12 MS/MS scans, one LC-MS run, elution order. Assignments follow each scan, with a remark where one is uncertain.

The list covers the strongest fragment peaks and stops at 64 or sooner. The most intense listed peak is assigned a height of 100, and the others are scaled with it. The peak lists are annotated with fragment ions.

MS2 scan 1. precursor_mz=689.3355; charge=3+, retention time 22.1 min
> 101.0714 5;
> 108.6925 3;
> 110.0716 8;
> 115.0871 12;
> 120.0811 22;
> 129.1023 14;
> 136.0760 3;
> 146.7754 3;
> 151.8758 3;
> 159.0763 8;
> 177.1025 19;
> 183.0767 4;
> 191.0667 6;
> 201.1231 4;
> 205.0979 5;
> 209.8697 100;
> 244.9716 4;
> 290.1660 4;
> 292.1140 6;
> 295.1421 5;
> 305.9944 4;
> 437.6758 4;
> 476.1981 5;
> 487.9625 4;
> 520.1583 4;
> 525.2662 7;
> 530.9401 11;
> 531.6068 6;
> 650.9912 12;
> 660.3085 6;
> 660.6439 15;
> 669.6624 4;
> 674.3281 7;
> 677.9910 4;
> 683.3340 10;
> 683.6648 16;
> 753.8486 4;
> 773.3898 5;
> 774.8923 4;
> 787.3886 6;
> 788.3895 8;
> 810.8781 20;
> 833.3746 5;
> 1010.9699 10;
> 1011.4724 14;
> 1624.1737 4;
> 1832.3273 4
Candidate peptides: not identified
Precursor neutral mass: 2064.985 Da

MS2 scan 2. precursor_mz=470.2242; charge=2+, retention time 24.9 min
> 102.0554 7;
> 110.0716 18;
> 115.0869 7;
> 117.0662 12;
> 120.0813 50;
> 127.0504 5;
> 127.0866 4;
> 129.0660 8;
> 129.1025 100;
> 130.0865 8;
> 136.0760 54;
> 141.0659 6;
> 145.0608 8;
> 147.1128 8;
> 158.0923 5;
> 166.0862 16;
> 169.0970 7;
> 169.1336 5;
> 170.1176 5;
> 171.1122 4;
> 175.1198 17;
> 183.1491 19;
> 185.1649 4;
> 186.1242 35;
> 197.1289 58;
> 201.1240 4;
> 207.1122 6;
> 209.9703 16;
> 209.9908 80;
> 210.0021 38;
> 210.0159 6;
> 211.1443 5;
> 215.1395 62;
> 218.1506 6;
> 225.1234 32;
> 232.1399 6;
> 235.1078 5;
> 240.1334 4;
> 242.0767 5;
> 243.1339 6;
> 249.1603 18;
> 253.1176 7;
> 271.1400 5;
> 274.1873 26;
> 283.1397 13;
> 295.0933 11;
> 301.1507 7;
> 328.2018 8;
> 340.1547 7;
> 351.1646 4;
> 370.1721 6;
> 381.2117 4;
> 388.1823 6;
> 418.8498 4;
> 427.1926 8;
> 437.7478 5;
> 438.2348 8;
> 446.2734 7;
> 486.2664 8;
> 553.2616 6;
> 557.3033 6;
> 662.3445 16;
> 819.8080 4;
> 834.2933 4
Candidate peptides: no confident match
Precursor neutral mass: 938.434 Da

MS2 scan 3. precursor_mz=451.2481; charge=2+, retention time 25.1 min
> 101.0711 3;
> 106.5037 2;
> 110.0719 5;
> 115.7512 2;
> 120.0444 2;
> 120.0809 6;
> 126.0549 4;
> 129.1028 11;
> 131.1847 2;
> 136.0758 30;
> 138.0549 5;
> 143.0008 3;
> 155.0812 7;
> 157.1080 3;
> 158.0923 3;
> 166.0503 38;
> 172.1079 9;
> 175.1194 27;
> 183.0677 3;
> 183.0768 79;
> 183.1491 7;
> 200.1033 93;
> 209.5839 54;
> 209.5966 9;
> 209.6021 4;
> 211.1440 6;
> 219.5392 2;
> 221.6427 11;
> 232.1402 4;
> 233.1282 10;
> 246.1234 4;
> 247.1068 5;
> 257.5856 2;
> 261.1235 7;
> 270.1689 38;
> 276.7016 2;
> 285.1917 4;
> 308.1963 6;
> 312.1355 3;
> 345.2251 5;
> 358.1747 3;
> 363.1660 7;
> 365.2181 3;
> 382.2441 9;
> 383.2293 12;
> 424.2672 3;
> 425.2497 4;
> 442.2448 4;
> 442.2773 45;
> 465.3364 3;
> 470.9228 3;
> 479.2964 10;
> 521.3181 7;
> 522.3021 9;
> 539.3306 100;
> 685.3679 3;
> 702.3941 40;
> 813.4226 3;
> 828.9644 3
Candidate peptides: unassigned
Precursor neutral mass: 900.482 Da

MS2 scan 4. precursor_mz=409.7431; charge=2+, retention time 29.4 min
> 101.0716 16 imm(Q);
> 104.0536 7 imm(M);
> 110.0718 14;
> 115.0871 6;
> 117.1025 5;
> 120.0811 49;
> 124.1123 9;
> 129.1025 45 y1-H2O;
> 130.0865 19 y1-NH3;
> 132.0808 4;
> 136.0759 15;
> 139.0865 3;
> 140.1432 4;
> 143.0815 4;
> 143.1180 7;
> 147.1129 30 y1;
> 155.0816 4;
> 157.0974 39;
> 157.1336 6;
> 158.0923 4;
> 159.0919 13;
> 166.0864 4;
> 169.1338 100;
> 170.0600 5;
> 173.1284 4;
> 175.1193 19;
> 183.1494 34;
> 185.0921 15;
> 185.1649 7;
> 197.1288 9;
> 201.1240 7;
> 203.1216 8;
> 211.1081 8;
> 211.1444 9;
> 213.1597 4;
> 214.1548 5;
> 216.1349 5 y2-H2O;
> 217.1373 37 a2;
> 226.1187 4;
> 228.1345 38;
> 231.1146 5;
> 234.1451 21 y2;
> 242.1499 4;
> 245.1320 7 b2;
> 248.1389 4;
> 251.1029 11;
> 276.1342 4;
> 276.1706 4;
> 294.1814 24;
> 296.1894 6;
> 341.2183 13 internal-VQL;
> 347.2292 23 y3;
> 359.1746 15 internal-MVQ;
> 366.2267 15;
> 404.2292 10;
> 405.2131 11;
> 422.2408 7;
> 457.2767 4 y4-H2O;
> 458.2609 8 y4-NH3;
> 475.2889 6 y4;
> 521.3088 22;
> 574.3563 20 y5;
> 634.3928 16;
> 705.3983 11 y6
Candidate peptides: {"LMVQLSK": 0.98}
Molecular formula: C36H67N9O10S; Calculated mass: 817.4732 Da; Precursor neutral mass: 817.472 Da

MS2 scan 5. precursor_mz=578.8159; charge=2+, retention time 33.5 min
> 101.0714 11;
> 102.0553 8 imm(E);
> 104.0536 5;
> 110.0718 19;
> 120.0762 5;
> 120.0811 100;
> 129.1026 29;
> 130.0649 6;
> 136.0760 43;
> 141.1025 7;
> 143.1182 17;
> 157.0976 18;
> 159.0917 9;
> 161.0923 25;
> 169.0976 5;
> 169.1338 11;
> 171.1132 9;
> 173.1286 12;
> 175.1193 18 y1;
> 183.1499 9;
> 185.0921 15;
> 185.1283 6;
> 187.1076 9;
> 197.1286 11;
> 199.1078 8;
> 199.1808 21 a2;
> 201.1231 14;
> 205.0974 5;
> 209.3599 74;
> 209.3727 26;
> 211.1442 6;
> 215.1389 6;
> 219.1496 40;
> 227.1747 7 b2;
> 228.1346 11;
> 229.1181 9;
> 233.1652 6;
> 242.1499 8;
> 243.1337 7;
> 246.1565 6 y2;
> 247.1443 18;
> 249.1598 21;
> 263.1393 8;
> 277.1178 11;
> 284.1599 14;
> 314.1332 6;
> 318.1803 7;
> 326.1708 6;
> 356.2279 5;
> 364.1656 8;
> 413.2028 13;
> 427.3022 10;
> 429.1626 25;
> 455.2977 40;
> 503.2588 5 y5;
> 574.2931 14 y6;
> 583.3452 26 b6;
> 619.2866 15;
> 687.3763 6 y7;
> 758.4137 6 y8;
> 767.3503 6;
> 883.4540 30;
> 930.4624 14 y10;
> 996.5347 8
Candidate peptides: {"LLGDALAAGEAR": 0.85}
Molecular formula: C49H85N15O17; Calculated mass: 1155.6248 Da; Precursor neutral mass: 1155.617 Da

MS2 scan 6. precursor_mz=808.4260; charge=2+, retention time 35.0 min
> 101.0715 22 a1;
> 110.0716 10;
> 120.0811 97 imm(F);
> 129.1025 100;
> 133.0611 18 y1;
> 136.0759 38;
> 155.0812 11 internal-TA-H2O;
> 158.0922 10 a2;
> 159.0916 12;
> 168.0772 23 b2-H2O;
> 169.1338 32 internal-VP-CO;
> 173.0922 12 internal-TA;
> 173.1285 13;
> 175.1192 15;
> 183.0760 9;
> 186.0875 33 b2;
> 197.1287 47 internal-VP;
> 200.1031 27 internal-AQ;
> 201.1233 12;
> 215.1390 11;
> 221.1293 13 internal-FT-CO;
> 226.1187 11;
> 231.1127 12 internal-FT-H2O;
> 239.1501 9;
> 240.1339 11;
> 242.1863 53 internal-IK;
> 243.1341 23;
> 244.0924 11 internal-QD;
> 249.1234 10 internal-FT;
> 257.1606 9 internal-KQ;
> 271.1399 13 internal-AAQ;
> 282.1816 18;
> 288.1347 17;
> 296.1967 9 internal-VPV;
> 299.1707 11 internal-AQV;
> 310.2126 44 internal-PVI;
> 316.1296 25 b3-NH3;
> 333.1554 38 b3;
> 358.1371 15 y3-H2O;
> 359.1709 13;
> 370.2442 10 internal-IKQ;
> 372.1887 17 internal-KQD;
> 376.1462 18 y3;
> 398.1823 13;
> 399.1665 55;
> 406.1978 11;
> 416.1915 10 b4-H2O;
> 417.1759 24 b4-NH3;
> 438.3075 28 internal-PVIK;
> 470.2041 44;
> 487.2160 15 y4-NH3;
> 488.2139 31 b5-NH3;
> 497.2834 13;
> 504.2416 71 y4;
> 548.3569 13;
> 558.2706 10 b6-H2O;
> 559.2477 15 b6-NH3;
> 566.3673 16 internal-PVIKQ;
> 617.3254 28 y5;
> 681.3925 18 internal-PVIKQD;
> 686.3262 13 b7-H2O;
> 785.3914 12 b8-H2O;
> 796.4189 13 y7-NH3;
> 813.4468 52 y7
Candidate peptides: {"QGFTAAQVPVIKQDN": 0.99}
Molecular formula: C71H114N20O23; Calculated mass: 1614.8366 Da; Precursor neutral mass: 1614.837 Da

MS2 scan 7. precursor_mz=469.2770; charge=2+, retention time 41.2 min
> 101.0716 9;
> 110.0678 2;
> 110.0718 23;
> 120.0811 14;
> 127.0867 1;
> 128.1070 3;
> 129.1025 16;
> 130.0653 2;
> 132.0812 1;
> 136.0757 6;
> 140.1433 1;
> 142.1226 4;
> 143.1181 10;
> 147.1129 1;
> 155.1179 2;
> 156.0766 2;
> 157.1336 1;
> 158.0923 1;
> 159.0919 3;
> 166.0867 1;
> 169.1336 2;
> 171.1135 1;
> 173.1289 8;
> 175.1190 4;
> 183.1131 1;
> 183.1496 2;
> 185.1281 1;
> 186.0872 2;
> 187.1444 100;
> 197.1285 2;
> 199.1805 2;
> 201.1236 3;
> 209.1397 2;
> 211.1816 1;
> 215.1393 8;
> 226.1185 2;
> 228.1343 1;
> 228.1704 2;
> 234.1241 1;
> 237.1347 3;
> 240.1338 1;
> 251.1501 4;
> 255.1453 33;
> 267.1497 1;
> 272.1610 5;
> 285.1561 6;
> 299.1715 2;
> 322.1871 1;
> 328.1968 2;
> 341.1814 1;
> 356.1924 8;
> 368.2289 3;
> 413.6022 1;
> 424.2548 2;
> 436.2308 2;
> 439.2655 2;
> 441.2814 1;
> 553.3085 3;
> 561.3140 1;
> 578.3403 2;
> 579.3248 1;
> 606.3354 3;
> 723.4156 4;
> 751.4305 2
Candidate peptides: no confident match
Precursor neutral mass: 936.539 Da

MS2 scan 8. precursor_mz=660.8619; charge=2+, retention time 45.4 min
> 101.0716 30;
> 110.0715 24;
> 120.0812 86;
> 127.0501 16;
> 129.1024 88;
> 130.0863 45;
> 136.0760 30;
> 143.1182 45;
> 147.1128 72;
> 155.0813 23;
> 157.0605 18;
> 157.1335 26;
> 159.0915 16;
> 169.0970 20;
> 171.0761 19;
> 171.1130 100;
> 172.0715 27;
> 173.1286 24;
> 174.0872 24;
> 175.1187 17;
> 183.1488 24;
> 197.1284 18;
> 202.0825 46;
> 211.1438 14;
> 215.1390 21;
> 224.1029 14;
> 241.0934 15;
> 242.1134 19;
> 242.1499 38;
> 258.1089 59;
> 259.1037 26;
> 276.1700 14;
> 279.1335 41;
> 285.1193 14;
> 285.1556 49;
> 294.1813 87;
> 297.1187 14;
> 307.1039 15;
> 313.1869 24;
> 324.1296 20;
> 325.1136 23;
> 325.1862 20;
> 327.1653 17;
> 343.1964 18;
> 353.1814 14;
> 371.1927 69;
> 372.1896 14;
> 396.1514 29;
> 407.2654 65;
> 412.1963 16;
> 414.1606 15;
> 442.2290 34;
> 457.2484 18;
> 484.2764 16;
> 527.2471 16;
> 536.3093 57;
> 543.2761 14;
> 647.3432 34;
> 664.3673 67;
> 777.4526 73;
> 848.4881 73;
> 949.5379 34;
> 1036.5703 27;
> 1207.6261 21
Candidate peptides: none found
Precursor neutral mass: 1319.709 Da

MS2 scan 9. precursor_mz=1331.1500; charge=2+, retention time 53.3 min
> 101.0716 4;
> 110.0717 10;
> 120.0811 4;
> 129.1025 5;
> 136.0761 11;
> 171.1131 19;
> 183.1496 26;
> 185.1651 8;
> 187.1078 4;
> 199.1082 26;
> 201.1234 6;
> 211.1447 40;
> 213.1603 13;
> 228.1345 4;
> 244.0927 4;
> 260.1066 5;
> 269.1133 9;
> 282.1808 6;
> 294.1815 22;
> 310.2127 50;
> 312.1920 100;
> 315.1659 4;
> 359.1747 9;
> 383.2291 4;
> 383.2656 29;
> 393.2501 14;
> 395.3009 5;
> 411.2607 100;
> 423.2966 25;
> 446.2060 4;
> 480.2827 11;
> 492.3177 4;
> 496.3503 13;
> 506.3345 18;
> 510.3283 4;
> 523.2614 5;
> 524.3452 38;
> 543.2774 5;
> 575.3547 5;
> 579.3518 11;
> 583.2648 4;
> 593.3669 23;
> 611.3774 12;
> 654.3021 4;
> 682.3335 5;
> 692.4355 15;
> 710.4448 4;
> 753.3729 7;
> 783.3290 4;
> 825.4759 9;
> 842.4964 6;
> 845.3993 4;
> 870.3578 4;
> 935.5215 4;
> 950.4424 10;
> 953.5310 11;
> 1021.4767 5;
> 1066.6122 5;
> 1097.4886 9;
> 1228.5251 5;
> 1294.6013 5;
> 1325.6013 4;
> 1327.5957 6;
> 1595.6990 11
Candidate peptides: no reliable match
Precursor neutral mass: 2660.285 Da

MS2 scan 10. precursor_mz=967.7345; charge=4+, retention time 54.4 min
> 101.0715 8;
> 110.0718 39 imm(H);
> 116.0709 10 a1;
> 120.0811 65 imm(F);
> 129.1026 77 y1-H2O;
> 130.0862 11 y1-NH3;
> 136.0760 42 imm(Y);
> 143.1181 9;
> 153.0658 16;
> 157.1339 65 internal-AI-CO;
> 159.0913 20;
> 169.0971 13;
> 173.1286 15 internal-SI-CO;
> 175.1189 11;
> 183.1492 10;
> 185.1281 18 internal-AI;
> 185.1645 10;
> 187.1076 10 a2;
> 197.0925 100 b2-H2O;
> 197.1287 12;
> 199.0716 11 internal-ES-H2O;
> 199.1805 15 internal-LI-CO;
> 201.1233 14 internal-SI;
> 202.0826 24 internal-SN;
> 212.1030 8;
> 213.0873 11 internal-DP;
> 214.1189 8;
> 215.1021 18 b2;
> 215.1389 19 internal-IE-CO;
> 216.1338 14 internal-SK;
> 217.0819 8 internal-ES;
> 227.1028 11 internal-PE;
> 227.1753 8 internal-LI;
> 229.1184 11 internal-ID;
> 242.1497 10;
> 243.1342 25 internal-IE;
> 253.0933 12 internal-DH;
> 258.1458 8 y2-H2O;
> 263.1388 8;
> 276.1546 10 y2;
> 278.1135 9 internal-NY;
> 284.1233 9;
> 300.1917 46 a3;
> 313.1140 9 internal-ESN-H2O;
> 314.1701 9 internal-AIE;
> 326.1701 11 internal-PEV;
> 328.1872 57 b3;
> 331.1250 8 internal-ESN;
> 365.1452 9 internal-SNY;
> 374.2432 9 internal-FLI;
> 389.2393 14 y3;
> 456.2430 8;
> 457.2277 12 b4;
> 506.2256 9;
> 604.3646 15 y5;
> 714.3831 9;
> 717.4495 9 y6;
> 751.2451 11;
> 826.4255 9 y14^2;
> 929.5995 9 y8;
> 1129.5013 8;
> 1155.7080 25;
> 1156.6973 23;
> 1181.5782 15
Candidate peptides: {"[Acetyl]-TAIESNYSISTGNKYGFLIDHDEDPEVLLSKIEK": 0.90}
Molecular formula: C172H267N41O60; Calculated mass: 3866.9102 Da; Precursor neutral mass: 3866.909 Da

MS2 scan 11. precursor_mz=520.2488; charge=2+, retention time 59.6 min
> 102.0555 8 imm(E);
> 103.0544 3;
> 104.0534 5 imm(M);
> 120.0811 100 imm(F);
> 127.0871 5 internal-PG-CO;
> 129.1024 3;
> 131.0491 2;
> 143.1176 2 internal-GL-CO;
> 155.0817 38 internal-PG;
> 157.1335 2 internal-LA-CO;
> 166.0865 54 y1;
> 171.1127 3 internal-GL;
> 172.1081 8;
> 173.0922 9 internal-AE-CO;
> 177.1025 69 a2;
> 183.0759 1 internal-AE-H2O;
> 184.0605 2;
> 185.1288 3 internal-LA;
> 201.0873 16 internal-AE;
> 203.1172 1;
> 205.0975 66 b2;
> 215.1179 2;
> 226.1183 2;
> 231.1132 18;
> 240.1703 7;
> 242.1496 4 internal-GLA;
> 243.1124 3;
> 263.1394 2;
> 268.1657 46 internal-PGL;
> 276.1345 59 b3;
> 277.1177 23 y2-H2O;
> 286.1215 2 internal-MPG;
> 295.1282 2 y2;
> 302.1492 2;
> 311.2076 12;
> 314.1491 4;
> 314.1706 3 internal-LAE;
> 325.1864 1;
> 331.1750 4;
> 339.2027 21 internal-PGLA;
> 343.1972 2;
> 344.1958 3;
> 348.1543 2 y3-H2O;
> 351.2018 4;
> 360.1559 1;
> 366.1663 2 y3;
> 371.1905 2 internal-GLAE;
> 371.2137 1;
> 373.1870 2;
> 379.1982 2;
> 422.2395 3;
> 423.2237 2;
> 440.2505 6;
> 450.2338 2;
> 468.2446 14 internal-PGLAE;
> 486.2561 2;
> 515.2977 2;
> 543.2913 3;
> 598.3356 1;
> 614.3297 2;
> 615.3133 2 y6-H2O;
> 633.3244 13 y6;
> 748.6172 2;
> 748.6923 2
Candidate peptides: {"GFAMPGLAEF": 0.75}
Precursor neutral mass: 1038.483 Da

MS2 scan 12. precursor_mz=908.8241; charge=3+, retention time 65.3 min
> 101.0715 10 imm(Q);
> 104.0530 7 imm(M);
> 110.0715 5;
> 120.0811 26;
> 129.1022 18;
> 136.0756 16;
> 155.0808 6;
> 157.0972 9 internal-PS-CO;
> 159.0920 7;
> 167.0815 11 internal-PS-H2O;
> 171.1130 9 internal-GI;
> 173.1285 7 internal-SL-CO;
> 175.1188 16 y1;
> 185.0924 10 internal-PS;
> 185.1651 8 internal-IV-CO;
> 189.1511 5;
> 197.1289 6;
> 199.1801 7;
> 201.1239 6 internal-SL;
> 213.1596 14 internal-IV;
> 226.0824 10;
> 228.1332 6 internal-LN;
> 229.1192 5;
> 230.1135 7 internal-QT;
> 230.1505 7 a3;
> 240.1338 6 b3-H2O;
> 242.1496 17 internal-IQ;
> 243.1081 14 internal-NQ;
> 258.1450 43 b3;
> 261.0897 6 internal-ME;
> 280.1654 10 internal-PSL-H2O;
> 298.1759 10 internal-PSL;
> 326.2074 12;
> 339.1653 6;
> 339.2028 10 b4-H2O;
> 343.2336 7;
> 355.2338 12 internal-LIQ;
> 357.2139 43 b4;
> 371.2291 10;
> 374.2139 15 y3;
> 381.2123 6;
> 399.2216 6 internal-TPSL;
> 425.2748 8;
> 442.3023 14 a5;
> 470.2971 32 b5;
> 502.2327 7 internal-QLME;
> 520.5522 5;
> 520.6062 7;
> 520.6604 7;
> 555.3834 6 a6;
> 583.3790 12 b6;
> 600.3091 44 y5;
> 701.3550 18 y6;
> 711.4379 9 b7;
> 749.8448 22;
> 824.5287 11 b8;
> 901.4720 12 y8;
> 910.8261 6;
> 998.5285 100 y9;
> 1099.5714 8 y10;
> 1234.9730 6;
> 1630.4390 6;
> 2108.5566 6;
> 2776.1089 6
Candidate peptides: {"SGIVLIQLMESVLNQTPSLTPEAQR": 0.99}
Molecular formula: C118H202N32O39S; Calculated mass: 2723.4528 Da; Precursor neutral mass: 2723.450 Da

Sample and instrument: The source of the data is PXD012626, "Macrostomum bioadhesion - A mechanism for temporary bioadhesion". Sample from Macrostomum lignano. The study identifies the proteins behind temporary adhesion in the flatworm Macrostomum lignano. Adhesive footprints from intact and tail-amputated worms, deglycosylated tail tissue, and lectin PNA pull-downs with blocked-lectin controls were analysed by LC-MS/MS after digestion with different proteases. Conditions of this sample: strain: DV1. Enzymatic digestion was performed using trypsin. Mass spectrometer: Q Exactive. Fragmentation method: HCD.